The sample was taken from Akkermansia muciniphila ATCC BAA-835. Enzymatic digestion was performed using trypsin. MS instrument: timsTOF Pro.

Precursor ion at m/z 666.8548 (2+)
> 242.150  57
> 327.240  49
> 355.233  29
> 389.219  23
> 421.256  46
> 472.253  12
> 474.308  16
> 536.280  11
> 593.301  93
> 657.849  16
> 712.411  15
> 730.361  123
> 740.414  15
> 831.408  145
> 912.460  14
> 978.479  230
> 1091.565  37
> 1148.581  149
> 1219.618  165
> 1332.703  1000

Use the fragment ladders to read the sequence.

For precursor m/z 666.8548 and charge 2+: neutral mass 1331.695 Da.

y ladder, read from the C-terminal end, beginning with water plus a proton (19.018):
y? 421.256: +402.238 = a gap of unknown composition
y? 536.280: +115.024 = D
y? 593.301: +57.021 = G
y? 730.361: +137.060 = H
y? 831.408: +101.047 = T
y? 978.479: +147.071 = F
y? 1091.565: +113.086 = L/I
y? 1148.581: +57.016 = G
y? 1219.618: +71.037 = A
Gap from the last y ion to MH+: 113.08 = L/I

Here is the b series, read from the N-terminus and starting from a proton (1.007):
b? 242.150: +241.143 = a gap that may be L/I + Q (this step gives no order)
b? 355.233: +113.083 = L/I
b? 740.414: +385.181 = a gap of unknown composition
b? 912.460: +172.046 = a gap that may be D + G (this step gives no order)
What is left from the last b ion to MH+ less water: 402.23 = a gap of unknown composition

From these steps alone: LAGLFTHGD(402.238 Da). I and L are not distinguished.

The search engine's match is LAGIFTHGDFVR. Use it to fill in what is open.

402.238: FVR, 402.238 by calculation
The peptide's calculated mass is 1331.699 Da.

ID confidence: 99%
Peak identities: 1332.703 parent; 978.479 y8; 1219.618 y11; 1148.581 y10; 831.408 y7; 730.361 y6; 593.301 y5; 242.150 b3; 327.240 a4; 421.256 y3; 1091.565 y9; 355.233 b4; 389.219 AGIF internal; 657.849 parent-18^2; 712.411 a7; 740.414 b7; 912.460 b9; 536.280 y4